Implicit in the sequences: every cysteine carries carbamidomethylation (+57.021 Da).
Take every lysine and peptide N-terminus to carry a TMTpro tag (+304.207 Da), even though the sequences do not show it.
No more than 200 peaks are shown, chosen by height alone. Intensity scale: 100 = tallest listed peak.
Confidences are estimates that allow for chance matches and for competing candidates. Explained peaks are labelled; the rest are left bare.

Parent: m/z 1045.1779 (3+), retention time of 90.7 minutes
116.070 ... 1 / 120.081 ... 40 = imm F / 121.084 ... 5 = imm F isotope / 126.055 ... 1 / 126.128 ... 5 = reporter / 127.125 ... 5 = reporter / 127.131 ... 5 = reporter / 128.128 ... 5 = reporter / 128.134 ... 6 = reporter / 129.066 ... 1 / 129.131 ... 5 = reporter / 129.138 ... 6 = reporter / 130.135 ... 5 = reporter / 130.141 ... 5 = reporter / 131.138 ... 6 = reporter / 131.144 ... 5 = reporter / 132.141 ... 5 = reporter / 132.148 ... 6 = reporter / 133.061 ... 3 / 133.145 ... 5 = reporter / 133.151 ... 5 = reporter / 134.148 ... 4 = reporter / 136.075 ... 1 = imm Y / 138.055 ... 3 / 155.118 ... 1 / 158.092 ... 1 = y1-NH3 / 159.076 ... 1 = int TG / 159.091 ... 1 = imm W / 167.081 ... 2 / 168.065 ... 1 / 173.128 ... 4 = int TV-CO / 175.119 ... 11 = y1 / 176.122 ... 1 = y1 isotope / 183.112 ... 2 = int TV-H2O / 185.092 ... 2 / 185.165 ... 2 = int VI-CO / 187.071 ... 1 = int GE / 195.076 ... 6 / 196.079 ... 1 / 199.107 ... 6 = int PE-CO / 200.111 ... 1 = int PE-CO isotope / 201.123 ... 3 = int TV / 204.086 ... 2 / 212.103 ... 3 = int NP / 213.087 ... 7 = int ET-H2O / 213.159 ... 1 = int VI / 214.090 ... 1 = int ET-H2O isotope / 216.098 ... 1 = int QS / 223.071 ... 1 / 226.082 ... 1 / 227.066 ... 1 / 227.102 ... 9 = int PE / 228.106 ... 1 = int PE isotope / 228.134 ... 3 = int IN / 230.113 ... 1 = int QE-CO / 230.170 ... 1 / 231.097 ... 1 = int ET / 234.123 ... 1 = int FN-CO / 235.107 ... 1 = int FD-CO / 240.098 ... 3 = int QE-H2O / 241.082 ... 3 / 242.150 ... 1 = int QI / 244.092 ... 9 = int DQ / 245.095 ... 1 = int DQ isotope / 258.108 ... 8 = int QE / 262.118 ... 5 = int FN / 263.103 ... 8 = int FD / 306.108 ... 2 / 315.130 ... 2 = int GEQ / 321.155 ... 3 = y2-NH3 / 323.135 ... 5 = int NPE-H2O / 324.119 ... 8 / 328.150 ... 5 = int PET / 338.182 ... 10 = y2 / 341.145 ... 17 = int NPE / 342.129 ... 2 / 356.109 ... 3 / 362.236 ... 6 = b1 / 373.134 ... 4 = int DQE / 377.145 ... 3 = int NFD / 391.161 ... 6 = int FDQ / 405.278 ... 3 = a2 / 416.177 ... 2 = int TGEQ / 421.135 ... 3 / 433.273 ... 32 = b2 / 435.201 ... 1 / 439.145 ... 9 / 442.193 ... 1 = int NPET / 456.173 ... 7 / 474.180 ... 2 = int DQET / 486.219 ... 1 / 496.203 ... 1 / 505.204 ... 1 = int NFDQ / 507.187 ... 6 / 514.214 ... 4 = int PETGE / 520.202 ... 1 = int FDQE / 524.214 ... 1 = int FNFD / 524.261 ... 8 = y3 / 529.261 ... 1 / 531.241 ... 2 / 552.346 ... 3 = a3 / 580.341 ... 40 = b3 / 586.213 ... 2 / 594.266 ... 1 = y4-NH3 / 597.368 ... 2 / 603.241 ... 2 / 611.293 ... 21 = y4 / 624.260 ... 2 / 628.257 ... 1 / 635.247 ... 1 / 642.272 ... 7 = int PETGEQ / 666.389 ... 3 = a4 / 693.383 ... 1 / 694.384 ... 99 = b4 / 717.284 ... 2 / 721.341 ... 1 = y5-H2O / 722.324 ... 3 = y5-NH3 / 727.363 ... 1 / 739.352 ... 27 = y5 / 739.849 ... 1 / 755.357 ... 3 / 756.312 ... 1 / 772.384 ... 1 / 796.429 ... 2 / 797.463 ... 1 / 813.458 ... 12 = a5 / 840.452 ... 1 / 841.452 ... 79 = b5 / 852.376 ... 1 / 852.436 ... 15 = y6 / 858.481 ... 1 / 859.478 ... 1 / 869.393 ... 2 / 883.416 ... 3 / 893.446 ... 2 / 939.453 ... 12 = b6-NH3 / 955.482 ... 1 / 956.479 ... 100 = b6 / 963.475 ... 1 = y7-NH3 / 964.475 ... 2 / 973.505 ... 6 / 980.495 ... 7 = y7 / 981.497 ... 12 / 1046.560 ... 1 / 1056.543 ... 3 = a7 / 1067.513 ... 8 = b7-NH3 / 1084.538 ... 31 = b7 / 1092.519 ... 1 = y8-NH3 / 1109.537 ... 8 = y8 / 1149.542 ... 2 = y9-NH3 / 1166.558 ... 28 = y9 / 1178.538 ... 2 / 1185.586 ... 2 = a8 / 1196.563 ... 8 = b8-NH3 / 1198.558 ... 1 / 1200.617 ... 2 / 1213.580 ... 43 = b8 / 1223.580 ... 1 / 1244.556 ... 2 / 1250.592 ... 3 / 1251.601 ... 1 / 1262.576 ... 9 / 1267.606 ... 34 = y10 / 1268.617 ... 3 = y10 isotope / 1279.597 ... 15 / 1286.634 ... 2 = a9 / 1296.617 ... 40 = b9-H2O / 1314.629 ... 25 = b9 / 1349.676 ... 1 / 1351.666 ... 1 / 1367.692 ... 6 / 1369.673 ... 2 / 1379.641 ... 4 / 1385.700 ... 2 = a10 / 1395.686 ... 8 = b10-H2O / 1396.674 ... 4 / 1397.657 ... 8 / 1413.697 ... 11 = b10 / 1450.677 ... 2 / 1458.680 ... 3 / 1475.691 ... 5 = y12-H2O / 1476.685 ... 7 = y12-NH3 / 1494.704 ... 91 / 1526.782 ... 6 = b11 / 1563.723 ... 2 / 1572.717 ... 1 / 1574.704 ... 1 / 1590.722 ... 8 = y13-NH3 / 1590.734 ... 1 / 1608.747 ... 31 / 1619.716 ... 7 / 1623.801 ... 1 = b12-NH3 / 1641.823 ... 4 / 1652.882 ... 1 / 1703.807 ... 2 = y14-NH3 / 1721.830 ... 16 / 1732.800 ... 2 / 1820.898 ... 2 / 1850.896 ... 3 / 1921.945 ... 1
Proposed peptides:
1. GAFNFDQETVINPETGEQIQSWYR (prob. 99%)
Modifications: only the fixed ones
Elemental formula: C134[13C]7H206N34[15N]2O45
Calculated mass: 3132.5113 Da
Error: +0.2 ppm
Explained intensity: 74%
Backbone bonds with an ion: 21 of 23
Neutral mass: 3132.512 Da
Order not shown by the fragments: N12-E14

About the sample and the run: Species of origin: Rattus norvegicus. The digest was prepared with trypsin. Which instrument? Q Exactive HF.